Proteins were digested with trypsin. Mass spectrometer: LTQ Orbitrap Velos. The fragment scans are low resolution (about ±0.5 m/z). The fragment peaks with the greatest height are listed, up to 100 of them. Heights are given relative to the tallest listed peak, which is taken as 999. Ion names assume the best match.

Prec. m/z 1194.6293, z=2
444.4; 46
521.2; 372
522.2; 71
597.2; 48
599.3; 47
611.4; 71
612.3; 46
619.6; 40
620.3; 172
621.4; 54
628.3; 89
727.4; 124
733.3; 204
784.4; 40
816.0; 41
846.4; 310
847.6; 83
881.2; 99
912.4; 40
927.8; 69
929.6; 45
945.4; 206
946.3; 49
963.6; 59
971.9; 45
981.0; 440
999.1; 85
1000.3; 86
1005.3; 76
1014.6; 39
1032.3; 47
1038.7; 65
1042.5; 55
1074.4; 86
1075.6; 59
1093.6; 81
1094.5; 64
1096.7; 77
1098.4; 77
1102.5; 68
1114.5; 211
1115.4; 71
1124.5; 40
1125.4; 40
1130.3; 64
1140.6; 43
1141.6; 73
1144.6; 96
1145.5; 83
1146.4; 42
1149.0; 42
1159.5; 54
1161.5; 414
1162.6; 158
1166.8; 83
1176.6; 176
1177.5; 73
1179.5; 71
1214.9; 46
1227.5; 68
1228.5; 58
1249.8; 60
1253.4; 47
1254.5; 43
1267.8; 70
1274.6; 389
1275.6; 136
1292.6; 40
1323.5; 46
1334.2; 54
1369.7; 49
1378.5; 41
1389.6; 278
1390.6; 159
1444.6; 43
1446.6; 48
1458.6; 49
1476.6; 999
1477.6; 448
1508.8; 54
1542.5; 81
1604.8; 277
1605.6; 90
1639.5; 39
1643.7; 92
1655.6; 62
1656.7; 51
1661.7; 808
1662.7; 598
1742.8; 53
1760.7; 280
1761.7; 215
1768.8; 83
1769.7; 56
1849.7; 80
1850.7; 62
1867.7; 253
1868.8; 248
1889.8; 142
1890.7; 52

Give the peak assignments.
y5 521.2; y5 M+1 522.2; b6-NH3 611.4; y6 620.3; y6 M+1 621.4; b6 628.3; b7 727.4; y7 733.3; b8 784.4; y8 846.4; y8 M+1 847.6; y17(2+) 881.2; b9 912.4; y9 945.4; y9 M+1 946.3; y19(2+) 981.0; b10 999.1; y10 1074.4; y21-H2O(2+) 1093.6; y21(2+) 1102.5; b11 1114.5; b11 M+1 1115.4; y11-NH3 1144.6; y11-NH3 M+1 1145.5; y11 1161.5; y11 M+1 1162.6; b12 1227.5; b12 M+1 1228.5; y12 1274.6; y12 M+1 1275.6; y13 1389.6; y13 M+1 1390.6; y14-H2O 1458.6; y14 1476.6; y14 M+1 1477.6; b15 1542.5; y15 1604.8; y15 M+1 1605.6; y16-H2O 1643.7; b16 1655.6; b16 M+1 1656.7; y16 1661.7; y16 M+1 1662.7; y17-H2O 1742.8; y17 1760.7; y17 M+1 1761.7; b17 1768.8; b17 M+1 1769.7; b18-H2O 1849.7; b18 1867.7; b18 M+1 1868.8; y18 1889.8; y18 M+1 1890.7

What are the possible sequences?
AIQDAEVGKSDISEVLLVGGMTR (secure, 99%)

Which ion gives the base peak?
mz=1476.6; ion=y14; description=the last 14 residues (SDISEVLLVGGMTR), charge 1+